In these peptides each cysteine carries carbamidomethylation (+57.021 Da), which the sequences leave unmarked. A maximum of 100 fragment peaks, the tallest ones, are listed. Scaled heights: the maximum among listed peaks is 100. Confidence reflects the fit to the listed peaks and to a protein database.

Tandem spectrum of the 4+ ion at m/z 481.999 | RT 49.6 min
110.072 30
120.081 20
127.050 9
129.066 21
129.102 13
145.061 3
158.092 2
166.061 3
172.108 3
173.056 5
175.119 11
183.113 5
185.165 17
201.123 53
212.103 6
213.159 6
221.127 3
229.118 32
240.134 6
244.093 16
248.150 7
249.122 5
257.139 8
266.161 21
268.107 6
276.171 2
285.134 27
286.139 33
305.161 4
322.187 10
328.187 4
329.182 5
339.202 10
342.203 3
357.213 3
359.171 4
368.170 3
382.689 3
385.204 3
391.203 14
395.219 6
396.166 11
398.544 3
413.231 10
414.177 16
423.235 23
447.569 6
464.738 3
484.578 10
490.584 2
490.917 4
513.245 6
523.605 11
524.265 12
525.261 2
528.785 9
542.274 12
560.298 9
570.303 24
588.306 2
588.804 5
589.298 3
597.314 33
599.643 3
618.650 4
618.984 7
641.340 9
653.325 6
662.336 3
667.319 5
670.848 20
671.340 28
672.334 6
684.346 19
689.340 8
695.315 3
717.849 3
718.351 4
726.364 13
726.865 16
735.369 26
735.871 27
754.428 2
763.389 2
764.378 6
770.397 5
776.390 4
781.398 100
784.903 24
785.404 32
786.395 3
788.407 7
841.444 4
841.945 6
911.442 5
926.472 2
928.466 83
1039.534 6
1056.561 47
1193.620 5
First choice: AGDLVEFHKFPNFTFR
Est. probability: 0.99
Lower-ranked matches: n/a
PTMs: none; Calculated monoisotopic mass: 1923.9632 Da; Bond coverage: 15 of 15; Taxon: Homo sapiens; Precursor neutral mass: 1923.967 Da; Residues the ladder does not order: none
Peak identities: {"110.072": "immonium H", "120.081": "immonium F", "129.066": "b2", "145.061": "int(GD-CO)", "158.092": "y1-NH3", "173.056": "int(GD)", "175.119": "y1", "185.165": "int(LV-CO)", "201.123": "int(DL-CO)", "212.103": "int(PN)", "213.159": "int(LV)", "221.127": "int(FT-CO)", "229.118": "int(DL)", "244.093": "b3", "249.122": "int(FT)", "257.139": "int(FH-CO)", "266.161": "int(HK)", "276.171": "int(KF)", "285.134": "int(FH)", "286.139": "int(GDL)", "305.161": "y2-NH3", "322.187": "y2", "328.187": "int(DLV)", "342.203": "int(LVE)", "359.171": "int(FPN)", "382.689": "y6-NH3²⁺", "391.203": "y6²⁺", "396.166": "int(EFH-H2O)", "398.544": "y9³⁺", "413.231": "int(FHK)", "414.177": "int(EFH)", "423.235": "y3", "447.569": "y10³⁺", "464.738": "y7²⁺", "490.584": "y11³⁺", "490.917": "y11³⁺+i", "513.245": "int(VEFH)", "523.605": "y12³⁺", "528.785": "y8²⁺", "542.274": "int(EFHK)", "560.298": "int(FHKF)", "570.303": "y4", "588.306": "y9-H2O²⁺", "588.804": "y9-NH3²⁺", "597.314": "y9²⁺", "599.643": "y14³⁺", "618.650": "y15³⁺", "618.984": "y15³⁺+i", "662.336": "y10-NH3²⁺", "667.319": "y5-NH3", "670.848": "y10²⁺", "684.346": "y5", "726.364": "y11-H2O²⁺", "726.865": "y11-H2O²⁺+i", "735.369": "y11²⁺", "735.871": "y11²⁺+i", "763.389": "y6-H2O", "764.378": "y6-NH3", "776.390": "y12-NH3²⁺", "781.398": "y6", "784.903": "y12²⁺", "785.404": "y12²⁺+i", "841.444": "y13²⁺", "841.945": "y13²⁺+i", "911.442": "y7-NH3", "928.466": "y7", "1039.534": "y8-NH3", "1056.561": "y8", "1193.620": "y9"}

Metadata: Source organism: Homo sapiens. Peptides were produced with trypsin as the protease. The spectra were recorded with HCD fragmentation.